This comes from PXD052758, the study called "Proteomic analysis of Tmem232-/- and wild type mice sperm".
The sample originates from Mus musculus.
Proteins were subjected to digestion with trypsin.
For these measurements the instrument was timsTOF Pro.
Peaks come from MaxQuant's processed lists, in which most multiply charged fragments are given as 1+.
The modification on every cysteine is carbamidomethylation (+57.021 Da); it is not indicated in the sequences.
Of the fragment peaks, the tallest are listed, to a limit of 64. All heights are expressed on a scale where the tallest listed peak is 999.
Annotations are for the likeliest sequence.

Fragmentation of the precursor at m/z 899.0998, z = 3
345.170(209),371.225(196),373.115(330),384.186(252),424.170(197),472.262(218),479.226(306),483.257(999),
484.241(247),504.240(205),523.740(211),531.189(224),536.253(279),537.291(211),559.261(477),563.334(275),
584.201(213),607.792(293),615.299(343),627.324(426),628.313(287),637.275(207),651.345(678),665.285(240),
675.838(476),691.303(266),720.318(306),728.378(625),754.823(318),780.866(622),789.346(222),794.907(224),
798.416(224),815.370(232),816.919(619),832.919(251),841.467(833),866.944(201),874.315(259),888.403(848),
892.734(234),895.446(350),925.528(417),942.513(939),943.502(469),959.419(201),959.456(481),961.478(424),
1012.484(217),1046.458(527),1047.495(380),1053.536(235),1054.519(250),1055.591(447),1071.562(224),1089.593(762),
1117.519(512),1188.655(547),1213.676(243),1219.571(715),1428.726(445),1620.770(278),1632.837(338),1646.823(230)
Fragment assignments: b3 = 371.225 | y9 2+ = 523.740 | y10 2+ = 559.261 | y5-CH4SO = 563.334 | b5 = 615.299 | y5 = 627.324 | b6 = 728.378 | b7 = 841.467 | y7 = 888.403 | b16-H2O 2+ = 895.446 | b8 = 942.513 | y8 = 959.456 | y9 = 1046.458 | b9-H2O = 1071.562 | b9 = 1089.593 | y10 = 1117.519 | b10 = 1188.655
Candidate peptides:
- KIEDELITFVCETASATCPM[Oxidation]VHK [98%]
Formula: C115H187N29O39S3
Theoretical neutral mass: 2694.2703 Da
Matched intensity: 36%
Bonds covered: 12 of 22
Source protein: Collagen alpha-1(XIV) chain (Col14a1, Q80X19)
Position in protein: 1201-1223
Observed mass: 2694.278 Da
Order not fixed by the main ion series: K1-E3, D4-E5, C11-T13, T17-C18, P19-K23